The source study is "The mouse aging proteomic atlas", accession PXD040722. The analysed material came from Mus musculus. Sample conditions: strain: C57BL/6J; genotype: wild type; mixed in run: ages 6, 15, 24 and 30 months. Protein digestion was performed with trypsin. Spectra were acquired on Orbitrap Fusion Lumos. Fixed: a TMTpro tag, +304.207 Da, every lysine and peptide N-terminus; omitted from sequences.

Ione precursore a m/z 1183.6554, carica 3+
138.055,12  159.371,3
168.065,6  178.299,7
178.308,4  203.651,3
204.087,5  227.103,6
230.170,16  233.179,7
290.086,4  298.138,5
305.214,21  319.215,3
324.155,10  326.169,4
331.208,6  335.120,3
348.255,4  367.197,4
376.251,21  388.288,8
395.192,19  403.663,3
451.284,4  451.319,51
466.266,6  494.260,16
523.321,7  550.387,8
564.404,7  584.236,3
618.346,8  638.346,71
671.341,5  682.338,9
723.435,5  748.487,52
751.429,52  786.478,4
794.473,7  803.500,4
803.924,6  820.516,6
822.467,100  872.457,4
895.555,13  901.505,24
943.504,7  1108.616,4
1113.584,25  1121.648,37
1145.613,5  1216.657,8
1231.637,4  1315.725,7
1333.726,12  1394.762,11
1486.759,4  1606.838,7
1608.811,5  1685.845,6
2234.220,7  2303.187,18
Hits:
* AFDLAPPEAVPQQKDPDPEFPTVK, probability 0.99
Formula: C145[13C]21H257N31[15N]6O47
Calculated monoisotopic mass: 3547.9384 Da
Precursor error: +1.7 ppm
Share of listed intensity explained: 72%
Order taken from the database: P6-E8, P11-D15, P16-D17, P18-E19, P21-T22
Fragment assignments:
451.32,y1 +K
550.39,y2 +V
748.49,y4 +PT
895.56,y5 +F
1121.65,y7 +PE
1333.73,y9 +PD
2234.22,y14
376.25,b1 +A
523.32,b2 +F
638.35,b3 +D
751.43,b4 +L
822.47,b5 +A
1145.61,b8 +PPE
1216.66,b9 +A
1315.73,b10 +V
1108.62,b15²⁺
901.51,b6-H2O
1394.76,b11-H2O
348.26,a1
723.44,a4
794.47,a5
227.10,internal PE
298.14,internal PEA
324.16,internal PPE
395.19,internal APPE
494.26,internal PPEAV
671.34,internal PEFPTV
786.48,internal PQQK
305.21,cleaved tag